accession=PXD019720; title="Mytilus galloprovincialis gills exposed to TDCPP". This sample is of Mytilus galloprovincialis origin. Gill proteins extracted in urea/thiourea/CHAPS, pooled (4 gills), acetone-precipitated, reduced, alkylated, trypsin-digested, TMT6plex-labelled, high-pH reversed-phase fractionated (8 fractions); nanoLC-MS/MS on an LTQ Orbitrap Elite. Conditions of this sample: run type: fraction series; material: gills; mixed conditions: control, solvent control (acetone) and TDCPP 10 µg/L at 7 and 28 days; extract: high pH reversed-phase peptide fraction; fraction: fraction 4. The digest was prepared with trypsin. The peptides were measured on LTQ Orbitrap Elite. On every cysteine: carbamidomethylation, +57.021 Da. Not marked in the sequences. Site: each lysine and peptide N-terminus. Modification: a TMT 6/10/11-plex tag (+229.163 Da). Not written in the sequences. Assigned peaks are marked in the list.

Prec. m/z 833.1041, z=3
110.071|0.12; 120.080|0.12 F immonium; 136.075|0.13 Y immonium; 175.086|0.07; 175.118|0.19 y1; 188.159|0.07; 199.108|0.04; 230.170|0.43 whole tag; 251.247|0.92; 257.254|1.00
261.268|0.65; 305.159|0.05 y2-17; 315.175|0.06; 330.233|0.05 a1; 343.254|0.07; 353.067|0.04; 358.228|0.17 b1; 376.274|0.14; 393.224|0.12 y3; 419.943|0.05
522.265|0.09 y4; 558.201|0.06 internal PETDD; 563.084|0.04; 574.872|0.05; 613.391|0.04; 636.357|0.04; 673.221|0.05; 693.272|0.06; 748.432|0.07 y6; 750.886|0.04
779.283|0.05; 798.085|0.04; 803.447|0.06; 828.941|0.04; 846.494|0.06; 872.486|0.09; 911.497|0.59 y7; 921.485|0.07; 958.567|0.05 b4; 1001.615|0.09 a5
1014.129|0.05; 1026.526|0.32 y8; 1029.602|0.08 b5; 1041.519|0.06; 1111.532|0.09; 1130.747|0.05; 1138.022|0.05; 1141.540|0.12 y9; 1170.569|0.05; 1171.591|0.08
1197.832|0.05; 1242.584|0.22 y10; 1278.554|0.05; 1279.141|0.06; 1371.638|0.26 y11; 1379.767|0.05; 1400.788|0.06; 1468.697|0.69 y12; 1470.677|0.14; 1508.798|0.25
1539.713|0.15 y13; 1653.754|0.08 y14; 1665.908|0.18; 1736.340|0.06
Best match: QKENAPETDDYLLEAFR (prob. 99%)
Mods: only the fixed ones
Monoisotopic mass: 2496.2902 Da
Precursor error: +0.1 ppm
Neutral mass: 2496.290 Da